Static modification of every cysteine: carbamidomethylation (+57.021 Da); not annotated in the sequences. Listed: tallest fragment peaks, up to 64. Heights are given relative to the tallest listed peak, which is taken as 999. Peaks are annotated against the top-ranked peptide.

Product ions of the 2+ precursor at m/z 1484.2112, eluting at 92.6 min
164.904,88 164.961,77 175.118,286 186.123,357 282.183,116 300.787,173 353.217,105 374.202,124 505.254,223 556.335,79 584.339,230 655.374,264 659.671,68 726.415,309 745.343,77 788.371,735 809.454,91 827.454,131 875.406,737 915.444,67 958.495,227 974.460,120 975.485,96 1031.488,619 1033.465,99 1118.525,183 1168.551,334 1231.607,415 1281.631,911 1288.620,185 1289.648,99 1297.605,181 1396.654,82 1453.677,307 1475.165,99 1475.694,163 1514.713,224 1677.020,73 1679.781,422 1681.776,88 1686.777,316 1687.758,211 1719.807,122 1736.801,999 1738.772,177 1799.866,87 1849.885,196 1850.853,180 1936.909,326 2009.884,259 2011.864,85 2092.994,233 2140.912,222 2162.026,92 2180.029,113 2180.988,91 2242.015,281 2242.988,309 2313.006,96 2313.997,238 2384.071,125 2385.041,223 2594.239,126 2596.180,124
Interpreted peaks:
mz,ion
175.118,y1
505.254,y4
788.371,y7
875.406,y8
974.460,y9
1031.488,y10
1168.551,y11
1281.631,y12
1396.654,y13
1453.677,y14
1679.781,y16
1736.801,y17
1849.885,y18
2009.884,y19
2242.015,y21
2313.006,y22
2384.071,y23
2594.239,y25
1297.605,y25²⁺
374.202,b4
584.339,b6
655.374,b7
726.415,b8
827.454,b9
958.495,b10
1118.525,b11
1231.607,b12
1288.620,b13
1514.713,b15
1686.777,b17
1799.866,b18
1936.909,b19
2092.994,b21
2180.029,b22
809.454,b9-H2O
2162.026,b22-H2O
1475.694,parent-NH3²⁺
186.123,internal GK
353.217,internal PIAA
2313.997,y22 13C
Rank 1: TSGKPIAATMCIGPEGDLHGVSPGECAVR (prob. 0.99)
Modified residues: only the fixed ones; Molecular formula: C123H203N37O42S3; Error: +1.0 ppm; Explained intensity: 79%; Backbone bonds with an ion: 19 of 28; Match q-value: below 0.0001; Order taken from the database: T1-K4, P5-I6, P14-E15, P23-E25, C26-V28

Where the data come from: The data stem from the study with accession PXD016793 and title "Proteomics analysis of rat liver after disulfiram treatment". The sample was prepared from Rattus norvegicus. Experimental condition: strain: Sprague-Dawley; material: liver; treatment: disulfiram; dose: 100 mg/kg body weight; medium: standard diet; time: 12 weeks. Enzymatic digestion was performed using trypsin. Spectra from Q Exactive, fragmentation method HCD.